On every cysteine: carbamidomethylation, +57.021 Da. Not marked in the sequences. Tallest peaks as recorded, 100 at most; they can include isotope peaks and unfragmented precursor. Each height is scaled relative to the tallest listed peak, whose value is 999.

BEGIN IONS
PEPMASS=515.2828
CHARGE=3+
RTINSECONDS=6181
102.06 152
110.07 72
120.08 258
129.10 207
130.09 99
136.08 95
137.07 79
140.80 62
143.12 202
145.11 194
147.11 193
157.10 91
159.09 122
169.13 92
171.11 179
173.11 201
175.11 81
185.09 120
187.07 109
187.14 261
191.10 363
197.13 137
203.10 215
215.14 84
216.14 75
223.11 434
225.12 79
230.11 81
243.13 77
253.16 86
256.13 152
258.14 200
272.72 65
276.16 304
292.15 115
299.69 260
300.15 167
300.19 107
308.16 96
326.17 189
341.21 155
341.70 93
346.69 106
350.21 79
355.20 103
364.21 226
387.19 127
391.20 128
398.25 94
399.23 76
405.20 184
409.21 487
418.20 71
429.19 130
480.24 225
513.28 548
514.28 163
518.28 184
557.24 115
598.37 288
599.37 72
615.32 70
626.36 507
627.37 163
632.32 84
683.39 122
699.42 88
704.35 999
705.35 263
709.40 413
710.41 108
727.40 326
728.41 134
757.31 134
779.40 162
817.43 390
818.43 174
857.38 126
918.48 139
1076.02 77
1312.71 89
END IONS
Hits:
1. IRENLTLGEIEEK [0.99]
Mods: none | Error: +0.8 ppm | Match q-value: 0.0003 | Source protein: Photosystem I assembly protein Ycf4 (ycf4, Q6YXR4) | Protein positions: 157-169 | Species: Physcomitrium patens
Matched peaks: 102.06 [imm(E)], 129.10 [y1-H2O], 130.09 [y1-NH3], 143.12 [internal LG-CO], 147.11 [y1], 171.11 [internal LG], 187.07 [internal GE], 187.14 [internal LT-CO], 197.13 [internal LT-H2O], 203.10 [y3^2], 215.14 [internal LT], 225.12 [internal EI-H2O], 243.13 [internal EI], 253.16 [b2-NH3], 258.14 [y2-H2O], 276.16 [y2], 300.15 [internal LGE], 355.20 [b6-H2O^2], 364.21 [b6^2], 387.19 [y3-H2O], 399.23 [b3], 405.20 [y3], 429.19 [internal GEIE], 513.28 [b4], 514.28 [b4 13C], 518.28 [y4], 598.37 [a5], 599.37 [a5 13C], 626.36 [b5], 627.37 [b5 13C], 699.42 [a6], 704.35 [y6], 705.35 [y6 13C], 709.40 [b6-H2O], 710.41 [b6-H2O 13C], 727.40 [b6], 728.41 [b6 13C], 817.43 [y7], 818.43 [y7 13C], 918.48 [y8]

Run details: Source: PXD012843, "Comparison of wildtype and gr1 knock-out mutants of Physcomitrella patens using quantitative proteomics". The sample under study is from Physcomitrium patens. Recorded for this sample: material: protonema; treatment: high light; time: 1 h; mixed genotypes: wild type background (plastid roGFP2 sensor line) and gr1 knockout. Protease: trypsin. The instrument was Q Exactive, and the fragmentation method was HCD.